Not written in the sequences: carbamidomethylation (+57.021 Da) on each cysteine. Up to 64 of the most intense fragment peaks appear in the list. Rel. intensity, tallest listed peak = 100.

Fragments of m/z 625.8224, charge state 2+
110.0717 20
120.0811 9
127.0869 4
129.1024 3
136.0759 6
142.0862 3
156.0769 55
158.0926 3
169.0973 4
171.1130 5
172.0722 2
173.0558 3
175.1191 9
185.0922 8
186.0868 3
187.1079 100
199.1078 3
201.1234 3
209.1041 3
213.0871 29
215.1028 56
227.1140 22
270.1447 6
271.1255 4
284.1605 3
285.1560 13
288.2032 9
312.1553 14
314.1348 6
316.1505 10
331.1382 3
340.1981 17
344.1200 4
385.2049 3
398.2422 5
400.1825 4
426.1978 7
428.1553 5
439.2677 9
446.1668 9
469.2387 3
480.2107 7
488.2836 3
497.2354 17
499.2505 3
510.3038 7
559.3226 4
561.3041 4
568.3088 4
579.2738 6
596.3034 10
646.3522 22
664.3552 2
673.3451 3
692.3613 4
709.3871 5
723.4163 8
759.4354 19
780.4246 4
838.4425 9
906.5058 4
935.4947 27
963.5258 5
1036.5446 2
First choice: DVTPDVNAVLAH (99%)
Mods: none
Molecular formula: C54H87N15O19
Theoretical neutral mass: 1249.6303 Da
Explained intensity: 72%
Labelled peaks:
156.0769: y1
227.1140: y2
340.1981: y3
439.2677: y4
510.3038: y5
723.4163: y7
838.4425: y8
935.4947: y9
1036.5446: y10
568.3088: y11(2+)
215.1028: b2
316.1505: b3
209.1041: y2-H2O
187.1079: a2
158.0926: internal NA-CO
171.1130: internal AV
185.0922: internal PD-CO
186.0868: internal NA
199.1078: internal TP
201.1234: internal VT
213.0871: internal PD
285.1560: internal VNA
312.1553: internal PDV
314.1348: internal TPD
398.2422: internal NAVL
400.1825: internal DVNA
426.1978: internal PDVN
497.2354: internal PDVNA
596.3034: internal PDVNAV
110.0717: imm. H

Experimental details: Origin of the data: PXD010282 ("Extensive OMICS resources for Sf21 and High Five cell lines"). Organisms in this study: Spodoptera frugiperda and Trichoplusia ni. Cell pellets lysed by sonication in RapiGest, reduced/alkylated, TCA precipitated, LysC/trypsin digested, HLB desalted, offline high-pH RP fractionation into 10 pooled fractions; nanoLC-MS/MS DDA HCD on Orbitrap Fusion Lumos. Sample details: strain: Sf21; material: cells; extract: tryptic peptides, high pH reversed-phase prefractionated; method: MaxQuant Andromeda peak list, HCD FTMS. Proteolysis: trypsin. Charge deconvolution was applied to those fragments whose charge was readable.